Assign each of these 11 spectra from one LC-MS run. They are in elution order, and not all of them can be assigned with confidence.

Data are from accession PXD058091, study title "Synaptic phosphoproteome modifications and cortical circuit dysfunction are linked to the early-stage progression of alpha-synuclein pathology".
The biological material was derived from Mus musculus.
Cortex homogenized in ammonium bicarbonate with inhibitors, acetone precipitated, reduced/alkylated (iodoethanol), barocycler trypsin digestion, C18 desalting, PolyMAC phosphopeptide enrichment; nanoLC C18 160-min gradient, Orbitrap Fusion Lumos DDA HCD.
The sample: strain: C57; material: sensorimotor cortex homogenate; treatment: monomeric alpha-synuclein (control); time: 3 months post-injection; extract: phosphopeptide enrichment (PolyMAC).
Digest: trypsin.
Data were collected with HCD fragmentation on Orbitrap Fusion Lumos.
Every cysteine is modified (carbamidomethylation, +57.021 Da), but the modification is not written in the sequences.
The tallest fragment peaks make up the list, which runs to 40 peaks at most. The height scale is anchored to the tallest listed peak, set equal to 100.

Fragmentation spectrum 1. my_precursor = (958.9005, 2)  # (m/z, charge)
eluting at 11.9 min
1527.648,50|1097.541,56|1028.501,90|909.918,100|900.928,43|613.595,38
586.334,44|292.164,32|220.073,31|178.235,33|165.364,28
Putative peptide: YKEDADS(ph)PTEDGEKPR [0.90]
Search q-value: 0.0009 | Order not fixed by the main ion series: Y1-K2, E3-S7, P8-D11, G12-R16
Ion assignments:
* 292.164 = b2
* 586.334 = y5
* 909.918 = precursor-H3PO4²⁺
* 1028.501 = y9
* 1097.541 = y10-H3PO4
* 1527.648 = y14-H3PO4

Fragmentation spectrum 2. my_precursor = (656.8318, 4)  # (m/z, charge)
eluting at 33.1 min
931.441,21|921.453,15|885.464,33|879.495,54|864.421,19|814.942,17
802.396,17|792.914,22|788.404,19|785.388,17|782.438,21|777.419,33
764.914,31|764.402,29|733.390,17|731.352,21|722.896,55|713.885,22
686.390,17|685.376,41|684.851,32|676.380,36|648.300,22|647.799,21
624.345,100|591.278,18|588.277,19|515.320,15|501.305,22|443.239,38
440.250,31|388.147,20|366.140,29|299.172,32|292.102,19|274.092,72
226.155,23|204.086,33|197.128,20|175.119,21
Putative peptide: AAVGVTGNDITT(ph)PPNKEPPPSPEKK [0.80] or AAVGVTGNDIT(ph)TPPNKEPPPSPEKK [0.05]
Ion assignments (top candidate):
* 299.172 = b4
* 388.147 = TGND internal
* 440.250 = y8²⁺
* 501.305 = y4
* 685.376 = y6
* 713.885 = y13-H2O²⁺
* 722.896 = y13²⁺
* 764.402 = y14-H3PO4²⁺
* 782.438 = y7
* 785.388 = b9
* 814.942 = y15-H3PO4²⁺
* 879.495 = y8

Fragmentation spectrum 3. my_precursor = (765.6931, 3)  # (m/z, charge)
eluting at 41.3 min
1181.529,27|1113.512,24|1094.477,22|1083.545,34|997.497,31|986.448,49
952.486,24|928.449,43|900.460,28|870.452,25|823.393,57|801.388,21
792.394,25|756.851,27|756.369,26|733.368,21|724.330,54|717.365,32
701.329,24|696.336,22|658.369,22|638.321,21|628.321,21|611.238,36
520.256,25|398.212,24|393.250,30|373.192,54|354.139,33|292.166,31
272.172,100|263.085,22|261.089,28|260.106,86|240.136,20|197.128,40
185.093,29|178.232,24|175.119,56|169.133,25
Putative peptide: TDHGAEIVYKSPVVSGDTS(ph)PR [0.60] or TDHGAEIVYKSPVVS(ph)GDTSPR [0.30] or TDHGAEIVYKSPVVSGDT(ph)SPR [0.05]
Ion assignments (top candidate):
* 175.119 = y1
* 272.172 = y2
* 354.139 = b3
* 611.238 = b6
* 701.329 = y7-H3PO4
* 724.330 = b7
* 792.394 = b15²⁺
* 823.393 = b8
* 986.448 = b9
* 1083.545 = y11-H3PO4
* 1094.477 = y10
* 1181.529 = y11

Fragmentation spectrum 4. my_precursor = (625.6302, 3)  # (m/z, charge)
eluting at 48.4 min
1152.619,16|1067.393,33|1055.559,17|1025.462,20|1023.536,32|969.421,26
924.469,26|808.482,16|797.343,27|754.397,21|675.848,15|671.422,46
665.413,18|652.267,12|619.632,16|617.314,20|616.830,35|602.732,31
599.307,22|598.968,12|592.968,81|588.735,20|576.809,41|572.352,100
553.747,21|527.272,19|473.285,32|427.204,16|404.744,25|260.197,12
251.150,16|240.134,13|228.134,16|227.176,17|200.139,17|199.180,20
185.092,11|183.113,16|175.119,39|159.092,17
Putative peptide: S(ph)RSNPGSWDHVVGQIR [0.55] or SRS(ph)NPGSWDHVVGQIR [0.35]
Ion assignments (top candidate):
* 159.092 = W immonium
* 175.119 = y1
* 404.744 = y7²⁺
* 427.204 = b4-H3PO4
* 473.285 = y4
* 553.747 = b10-H3PO4²⁺
* 572.352 = y5
* 592.968 = precursor-H3PO4³⁺
* 602.732 = b10²⁺
* 652.267 = b11²⁺
* 671.422 = y6
* 675.848 = y12²⁺
* 808.482 = y7
* 969.421 = b9-H3PO4
* 1067.393 = b9

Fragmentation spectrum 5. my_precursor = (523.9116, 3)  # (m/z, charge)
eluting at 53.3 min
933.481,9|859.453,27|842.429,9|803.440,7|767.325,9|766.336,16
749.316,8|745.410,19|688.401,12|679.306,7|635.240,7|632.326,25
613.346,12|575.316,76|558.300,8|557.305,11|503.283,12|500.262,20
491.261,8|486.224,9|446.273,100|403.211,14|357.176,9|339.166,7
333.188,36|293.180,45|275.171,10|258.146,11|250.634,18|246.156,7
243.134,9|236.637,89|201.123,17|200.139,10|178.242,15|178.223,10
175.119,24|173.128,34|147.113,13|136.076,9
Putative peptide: SLSS(ph)PTDNLELSAR [0.70] or SLS(ph)SPTDNLELSAR [0.20]
Ion assignments (top candidate):
* 173.128 = a2
* 175.119 = y1
* 201.123 = b2
* 243.134 = LE internal
* 246.156 = y2
* 333.188 = y3
* 357.176 = b4-H3PO4
* 446.273 = y4
* 557.305 = y5-H2O
* 575.316 = y5
* 635.240 = b6-H2O
* 688.401 = y6

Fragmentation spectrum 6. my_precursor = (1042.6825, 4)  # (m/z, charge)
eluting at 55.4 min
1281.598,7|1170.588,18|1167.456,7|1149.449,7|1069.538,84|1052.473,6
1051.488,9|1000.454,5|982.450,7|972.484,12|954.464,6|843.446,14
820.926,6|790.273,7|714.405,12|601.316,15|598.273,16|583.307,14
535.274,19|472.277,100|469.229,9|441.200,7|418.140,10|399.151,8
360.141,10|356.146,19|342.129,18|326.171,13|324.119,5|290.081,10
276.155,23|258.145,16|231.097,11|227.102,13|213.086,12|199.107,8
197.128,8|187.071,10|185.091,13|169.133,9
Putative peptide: ETEVSKGS(ph)AES(ph)PDEGITTTEGEGECEQTPEELEPVEK [0.45] or ETEVS(ph)KGSAES(ph)PDEGITTTEGEGECEQTPEELEPVEK [0.25]
Ion assignments (top candidate):
* 169.133 = PV-CO internal
* 187.071 = EG internal
* 197.128 = PV internal
* 199.107 = TP internal
* 213.086 = b2-H2O
* 227.102 = PE internal
* 231.097 = b2
* 258.145 = y2-H2O
* 276.155 = y2
* 290.081 = EC internal
* 326.171 = EPV internal
* 342.129 = b3-H2O
* 356.146 = PEE internal
* 360.141 = b3
* 399.151 = PDEG internal
* 418.140 = CEQ internal
* 441.200 = b4-H2O
* 469.229 = PEEL internal
* 472.277 = y4
* 535.274 = y9²⁺
* 583.307 = y5-H2O
* 598.273 = PEELE internal
* 601.316 = y5
* 714.405 = y6
* 843.446 = y7
* 972.484 = y8
* 1000.454 = b10-H3PO4
* 1069.538 = y9
* 1167.456 = b11-H3PO4
* 1170.588 = y10

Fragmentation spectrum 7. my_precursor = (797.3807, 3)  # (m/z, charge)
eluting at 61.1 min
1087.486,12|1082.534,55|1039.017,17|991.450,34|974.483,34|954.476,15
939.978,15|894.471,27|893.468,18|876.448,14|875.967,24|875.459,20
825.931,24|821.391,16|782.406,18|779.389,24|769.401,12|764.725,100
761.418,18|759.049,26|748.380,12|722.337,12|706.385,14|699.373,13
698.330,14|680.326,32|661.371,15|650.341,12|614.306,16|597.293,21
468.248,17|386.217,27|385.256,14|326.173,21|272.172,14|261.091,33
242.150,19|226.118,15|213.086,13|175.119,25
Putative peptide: KSES(ph)EVEEAAAIIAQRPDNPR [0.80] or KS(ph)ESEVEEAAAIIAQRPDNPR [0.10]
Ion assignments (top candidate):
* 175.119 = y1
* 213.086 = PD internal
* 272.172 = y2
* 386.217 = y3
* 468.248 = y8-H2O²⁺
* 661.371 = y12²⁺
* 761.418 = y14²⁺
* 764.725 = precursor-H3PO4³⁺
* 825.931 = y15²⁺
* 875.459 = y16²⁺
* 875.967 = y16²⁺ 13C
* 939.978 = y17²⁺
* 974.483 = y18-H3PO4²⁺
* 1039.017 = y19-H3PO4²⁺
* 1082.534 = y20-H3PO4²⁺

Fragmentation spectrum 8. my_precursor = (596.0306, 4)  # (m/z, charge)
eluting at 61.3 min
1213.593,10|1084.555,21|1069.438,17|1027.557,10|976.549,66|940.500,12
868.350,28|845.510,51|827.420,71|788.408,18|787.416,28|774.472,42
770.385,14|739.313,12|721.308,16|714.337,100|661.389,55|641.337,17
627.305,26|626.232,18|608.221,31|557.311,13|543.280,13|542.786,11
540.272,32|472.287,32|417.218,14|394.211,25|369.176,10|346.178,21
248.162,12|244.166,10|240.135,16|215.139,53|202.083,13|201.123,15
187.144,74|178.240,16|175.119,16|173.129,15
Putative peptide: RSS(ph)AGSLESNVEGSIISSPHMR [0.50] or RS(ph)SAGSLESNVEGSIISSPHMR [0.45]
Ion assignments (top candidate):
* 173.129 = SL-CO internal
* 175.119 = y1
* 201.123 = SL internal
* 202.083 = SN internal
* 540.272 = y4
* 542.786 = y10²⁺
* 608.221 = b6-H2O
* 626.232 = b6
* 627.305 = y5
* 641.337 = b7-H3PO4
* 714.337 = y6
* 721.308 = b14²⁺
* 739.313 = b7
* 770.385 = b8-H3PO4
* 827.420 = y7
* 868.350 = b8
* 940.500 = y8
* 1069.438 = b10
* 1084.555 = y10
* 1213.593 = y11
Probably mixed in: TLMALGSVAVTK, 2+, precursor 595.85. Ions: b2 215.139, y2 248.162, b3 346.178, b4 417.218, y7 661.389, y8 774.472, y9 845.510, y10 976.549

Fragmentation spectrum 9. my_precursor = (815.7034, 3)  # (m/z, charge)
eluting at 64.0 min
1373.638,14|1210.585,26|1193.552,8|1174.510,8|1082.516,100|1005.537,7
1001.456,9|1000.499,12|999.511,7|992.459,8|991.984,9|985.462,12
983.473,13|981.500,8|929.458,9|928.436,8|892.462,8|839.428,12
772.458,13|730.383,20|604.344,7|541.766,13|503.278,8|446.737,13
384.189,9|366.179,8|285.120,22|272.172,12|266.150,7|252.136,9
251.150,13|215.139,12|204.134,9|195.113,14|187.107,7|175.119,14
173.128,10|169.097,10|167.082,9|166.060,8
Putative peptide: IHDLREQLMNS(ph)SLGS(ph)GTASLR [0.45] or IHDLREQLMNSS(ph)LGS(ph)GTASLR [0.35]
Ion assignments (top candidate):
* 175.119 = y1
* 251.150 = b2
* 366.179 = b3
* 446.737 = b7²⁺
* 503.278 = b8²⁺
* 604.344 = y6
* 730.383 = y8-H3PO4
* 892.462 = b7
* 1005.537 = b8

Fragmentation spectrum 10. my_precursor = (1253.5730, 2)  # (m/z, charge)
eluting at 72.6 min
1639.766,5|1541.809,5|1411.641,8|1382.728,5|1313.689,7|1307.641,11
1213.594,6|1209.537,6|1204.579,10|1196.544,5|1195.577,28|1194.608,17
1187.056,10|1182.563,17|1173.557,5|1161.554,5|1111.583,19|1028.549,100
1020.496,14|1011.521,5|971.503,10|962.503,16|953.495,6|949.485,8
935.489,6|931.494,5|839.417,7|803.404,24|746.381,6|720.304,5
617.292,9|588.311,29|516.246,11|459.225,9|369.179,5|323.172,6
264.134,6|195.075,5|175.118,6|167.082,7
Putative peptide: GMYDGPVFDLTTT(ph)PKGGTPAGSTR [0.95]
Order not fixed by the main ion series: G1-D4, G5-V7, D9-L10, T12-T13, G17-T18, P19-T23
Ion assignments:
* 175.118 = y1
* 369.179 = DGPV internal
* 459.225 = PVFD internal
* 588.311 = y6
* 720.304 = b7
* 746.381 = y8
* 803.404 = y9
* 931.494 = y10
* 971.503 = y20-H3PO4²⁺
* 1011.521 = y11-NH3
* 1020.496 = y20²⁺
* 1028.549 = y11
* 1111.583 = y12-H3PO4
* 1196.544 = b11
* 1204.579 = precursor-H3PO4²⁺
* 1313.689 = y14-H3PO4
* 1411.641 = y14
* 1541.809 = y16-H3PO4
* 1639.766 = y16

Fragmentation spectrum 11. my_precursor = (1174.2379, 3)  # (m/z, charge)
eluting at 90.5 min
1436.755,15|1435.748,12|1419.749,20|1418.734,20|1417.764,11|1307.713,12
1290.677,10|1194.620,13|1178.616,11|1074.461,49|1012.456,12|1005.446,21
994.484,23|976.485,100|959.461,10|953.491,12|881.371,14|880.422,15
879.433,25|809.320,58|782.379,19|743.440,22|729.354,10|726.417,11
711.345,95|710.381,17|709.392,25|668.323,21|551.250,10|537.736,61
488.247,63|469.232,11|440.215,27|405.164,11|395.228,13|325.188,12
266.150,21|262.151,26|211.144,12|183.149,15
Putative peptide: QLGLAKDPLEEIQPLNDLDESQPPAPGS(ph)PESR [0.90]
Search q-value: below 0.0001 | Order not fixed by the main ion series: Q1-D7, P8-I12, Q13-N16, D17-Q22, P23-A25, P26-S28, P29-E30, S31-R32
Ion assignments:
* 183.149 = PL-CO internal
* 211.144 = PL internal
* 262.151 = y2
* 266.150 = PPA internal
* 325.188 = PLN internal
* 395.228 = b4-NH3
* 405.164 = y7²⁺
* 440.215 = PLND internal
* 469.232 = PLEE internal
* 488.247 = y4
* 537.736 = y10²⁺
* 668.323 = PLNDLD internal
* 709.392 = b7-NH3
* 711.345 = y7-H3PO4
* 726.417 = b7
* 782.379 = y8-H3PO4
* 809.320 = y7
* 879.433 = y9-H3PO4
* 881.371 = y16²⁺
* 976.485 = y10-H3PO4
* 1074.461 = y10
* 1307.713 = b12
* 1417.764 = b13-H2O